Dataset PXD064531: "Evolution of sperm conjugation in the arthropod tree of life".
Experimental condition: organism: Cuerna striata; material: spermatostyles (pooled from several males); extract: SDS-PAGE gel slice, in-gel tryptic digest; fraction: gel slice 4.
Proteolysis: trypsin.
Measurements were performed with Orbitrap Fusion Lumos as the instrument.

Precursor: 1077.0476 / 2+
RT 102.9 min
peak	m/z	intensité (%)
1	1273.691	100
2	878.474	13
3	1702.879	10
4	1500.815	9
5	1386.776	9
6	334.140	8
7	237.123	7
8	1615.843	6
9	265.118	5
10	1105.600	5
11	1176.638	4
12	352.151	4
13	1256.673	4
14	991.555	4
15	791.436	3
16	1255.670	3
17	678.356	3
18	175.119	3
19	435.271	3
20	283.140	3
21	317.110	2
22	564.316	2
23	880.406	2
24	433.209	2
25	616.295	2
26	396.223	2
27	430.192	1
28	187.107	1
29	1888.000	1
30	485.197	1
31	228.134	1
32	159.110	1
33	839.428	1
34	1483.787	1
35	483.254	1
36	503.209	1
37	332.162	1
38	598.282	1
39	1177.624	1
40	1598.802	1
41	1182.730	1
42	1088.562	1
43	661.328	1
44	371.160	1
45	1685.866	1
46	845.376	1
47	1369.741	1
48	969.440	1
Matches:
  TYSVSDNLPANISLNEFIR (almost certain)
Modifications: none; Chemical formula: C95H149N25O32; Calculated mass: 2152.0800 Da; Error: +0.3 ppm; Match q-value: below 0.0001; Order not fixed by the main ion series: T1-Y2, F17-I18
Fragment annotation: 175.119 (y1) | 435.271 (y3) | 564.316 (y4) | 678.356 (y5) | 791.436 (y6) | 878.474 (y7) | 991.555 (y8) | 1105.600 (y9) | 1176.638 (y10) | 1273.691 (y11) | 1386.776 (y12) | 1500.815 (y13) | 1615.843 (y14) | 1702.879 (y15) | 265.118 (b2) | 352.151 (b3) | 880.406 (b8) | 661.328 (y5-NH3) | 1255.670 (y11-H2O) | 1256.673 (y11-NH3) | 1369.741 (y12-NH3) | 1483.787 (y13-NH3) | 1598.802 (y14-NH3) | 334.140 (b3-H2O) | 433.209 (b4-H2O) | 237.123 (a2) | 187.107 (SV internal) | 228.134 (NL internal) | 283.140 (PAN internal) | 317.110 (SDN internal) | 396.223 (NLPA internal) | 430.192 (SDNL internal) | 483.254 (PANIS internal)